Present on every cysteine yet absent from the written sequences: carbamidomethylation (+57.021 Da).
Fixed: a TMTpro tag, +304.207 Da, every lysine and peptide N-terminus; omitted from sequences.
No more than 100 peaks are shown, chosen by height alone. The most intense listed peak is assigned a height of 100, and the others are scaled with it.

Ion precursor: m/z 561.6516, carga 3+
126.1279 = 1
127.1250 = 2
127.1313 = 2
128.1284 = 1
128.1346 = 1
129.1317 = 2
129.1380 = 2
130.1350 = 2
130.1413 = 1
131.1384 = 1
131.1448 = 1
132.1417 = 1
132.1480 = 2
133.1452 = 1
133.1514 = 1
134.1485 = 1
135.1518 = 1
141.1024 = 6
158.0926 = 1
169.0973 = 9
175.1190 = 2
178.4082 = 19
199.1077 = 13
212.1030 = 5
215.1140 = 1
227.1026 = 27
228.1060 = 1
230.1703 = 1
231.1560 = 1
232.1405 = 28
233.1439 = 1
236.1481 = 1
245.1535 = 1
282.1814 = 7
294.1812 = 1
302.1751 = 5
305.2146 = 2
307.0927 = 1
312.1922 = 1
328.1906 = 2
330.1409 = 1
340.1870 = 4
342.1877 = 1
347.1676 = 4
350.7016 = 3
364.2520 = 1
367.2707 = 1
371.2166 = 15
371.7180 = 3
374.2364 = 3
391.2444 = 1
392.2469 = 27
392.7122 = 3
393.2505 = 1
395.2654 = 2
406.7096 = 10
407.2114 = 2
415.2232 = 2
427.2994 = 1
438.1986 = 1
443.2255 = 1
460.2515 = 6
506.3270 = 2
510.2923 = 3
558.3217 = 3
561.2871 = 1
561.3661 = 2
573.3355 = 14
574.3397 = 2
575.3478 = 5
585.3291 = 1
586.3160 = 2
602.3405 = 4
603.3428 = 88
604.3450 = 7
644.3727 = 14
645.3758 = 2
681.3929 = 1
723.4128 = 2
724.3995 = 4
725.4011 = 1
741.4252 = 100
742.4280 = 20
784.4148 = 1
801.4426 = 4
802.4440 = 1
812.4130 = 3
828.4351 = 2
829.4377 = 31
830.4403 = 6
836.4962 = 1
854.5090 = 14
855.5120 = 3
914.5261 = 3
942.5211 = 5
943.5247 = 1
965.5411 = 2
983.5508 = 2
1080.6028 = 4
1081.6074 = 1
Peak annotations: [(175.1190, "y1 +R"), (232.1405, "y2 +G"), (347.1676, "y3 +D"), (460.2515, "y4 +L"), (573.3355, "y5 +L"), (644.3727, "y6 +A"), (741.4252, "y7 +P"), (371.2166, "y7++"), (854.5090, "y8 +I"), (983.5508, "y9 +E"), (1080.6028, "y10 +P"), (392.2469, "b1 +S"), (603.3428, "b3 +PN"), (829.4377, "b5 +PE"), (942.5211, "b6 +I"), (158.0926, "y1-NH3"), (215.1140, "y2-NH3"), (330.1409, "y3-NH3"), (443.2255, "y4-NH3"), (723.4128, "y7-H2O"), (724.3995, "y7-NH3"), (836.4962, "y8-H2O"), (965.5411, "y9-H2O"), (585.3291, "b3-H2O"), (586.3160, "b3-NH3"), (812.4130, "b5-NH3"), (364.2520, "a1"), (575.3478, "a3"), (801.4426, "a5"), (914.5261, "a6"), (141.1024, "PA-CO internal"), (169.0973, "PA internal"), (199.1077, "PE-CO internal"), (212.1030, "PN internal"), (227.1026, "PE internal"), (282.1814, "IPA internal"), (340.1870, "PEI internal"), (395.2654, "IPAL internal"), (438.1986, "PNPE internal"), (510.2923, "PALLD internal"), (305.2146, "intact tag"), (126.1279, "tag reporter"), (127.1250, "tag reporter"), (127.1313, "tag reporter"), (128.1284, "tag reporter"), (128.1346, "tag reporter"), (129.1317, "tag reporter"), (129.1380, "tag reporter"), (130.1350, "tag reporter"), (130.1413, "tag reporter"), (131.1384, "tag reporter"), (131.1448, "tag reporter"), (132.1417, "tag reporter"), (132.1480, "tag reporter"), (133.1452, "tag reporter"), (133.1514, "tag reporter"), (134.1485, "tag reporter"), (135.1518, "tag reporter"), (228.1060, "PE internal isotope"), (233.1439, "y2 isotope"), (371.7180, "y7++ isotope"), (393.2505, "b1 isotope"), (574.3397, "y5 isotope"), (604.3450, "b3 isotope"), (645.3758, "y6 isotope"), (725.4011, "y7-NH3 isotope"), (742.4280, "y7 isotope"), (802.4440, "a5 isotope"), (830.4403, "b5 isotope"), (855.5120, "y8 isotope"), (943.5247, "b6 isotope"), (1081.6074, "y10 isotope")]
Peptide: SPNPEIPALLDGR
Probability correct: 99%
Mods: only the fixed ones | Elemental formula: C68[13C]7H124N18[15N]2O23 | Precursor mass error: +0.4 ppm | Matched intensity: 88% | Cleavages seen: 11 of 12 | Taxon: Homo sapiens | Cleavage: one end was not made by the enzyme | Residues the ladder does not order: P2-N3

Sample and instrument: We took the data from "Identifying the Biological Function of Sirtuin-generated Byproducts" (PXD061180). Organism(s): Homo sapiens. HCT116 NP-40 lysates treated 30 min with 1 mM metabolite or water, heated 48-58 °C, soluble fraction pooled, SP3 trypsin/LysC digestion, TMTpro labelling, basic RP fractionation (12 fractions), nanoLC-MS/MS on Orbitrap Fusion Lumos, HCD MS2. Sample conditions: strain: HCT116; material: cell lysate; extract: soluble fraction after 48-58 °C heat gradient; multiplexed treatments: water control, O-acetyl-ADP-ribose, ADP-ribose, nicotinamide, NAD, AMP (1 mM each). The proteins underwent trypsin digestion. Fragmentation: HCD; instrument: Orbitrap Fusion Lumos.